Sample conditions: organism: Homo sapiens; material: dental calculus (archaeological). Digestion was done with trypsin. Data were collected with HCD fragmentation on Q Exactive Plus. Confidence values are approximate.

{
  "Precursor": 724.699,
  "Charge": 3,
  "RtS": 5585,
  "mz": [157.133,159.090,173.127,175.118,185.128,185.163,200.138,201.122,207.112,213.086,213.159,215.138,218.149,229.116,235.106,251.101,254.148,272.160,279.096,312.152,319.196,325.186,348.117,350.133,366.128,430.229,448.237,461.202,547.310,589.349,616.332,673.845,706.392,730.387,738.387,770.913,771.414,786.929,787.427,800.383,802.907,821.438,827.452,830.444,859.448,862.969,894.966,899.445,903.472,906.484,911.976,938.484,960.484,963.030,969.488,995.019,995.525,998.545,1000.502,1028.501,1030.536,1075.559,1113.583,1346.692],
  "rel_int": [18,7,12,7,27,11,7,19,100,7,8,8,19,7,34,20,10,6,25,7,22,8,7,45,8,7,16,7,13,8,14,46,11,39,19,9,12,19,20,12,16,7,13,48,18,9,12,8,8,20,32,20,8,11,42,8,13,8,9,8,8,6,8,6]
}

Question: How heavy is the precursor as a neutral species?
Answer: 2171.075 Da, which is the difference m/z − 1.00728 multiplied by 3.

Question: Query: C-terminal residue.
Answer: K, that is, lysine.

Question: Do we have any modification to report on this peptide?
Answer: No modification to report.

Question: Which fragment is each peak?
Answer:
207.112 a2
830.444 y15(2+)
673.845 y12(2+)
350.133 b3
969.488 y17(2+)
730.387 y13(2+)
235.106 b2
911.976 y16(2+)
279.096 internal-YD
319.196 y3
251.101 internal-YS
787.427 y14(2+) isotope
218.149 y2
786.929 y14(2+)
201.122 y2-NH3
448.237 y4
616.332 y11(2+)
547.310 y5
771.414 y7-H2O
185.163 internal-IV-CO
366.128 internal-DYS
960.484 y17-H2O(2+)
213.159 internal-IV
348.117 internal-DYS-H2O
821.438 y15-H2O(2+)
430.229 y4-H2O
229.116 internal-ID
200.138 y2-H2O
1346.692 y12
1075.559 y10

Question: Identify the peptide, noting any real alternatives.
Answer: {"AYDYSLIDRSAQEIVETAK": 0.99}

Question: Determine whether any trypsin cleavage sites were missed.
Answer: n = 1; after R9.

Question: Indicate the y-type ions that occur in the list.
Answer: y2, y3, y4, y5, y10, y11, y12, y13, y14, y15, y16 and y17.

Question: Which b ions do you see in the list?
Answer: b2 and b3.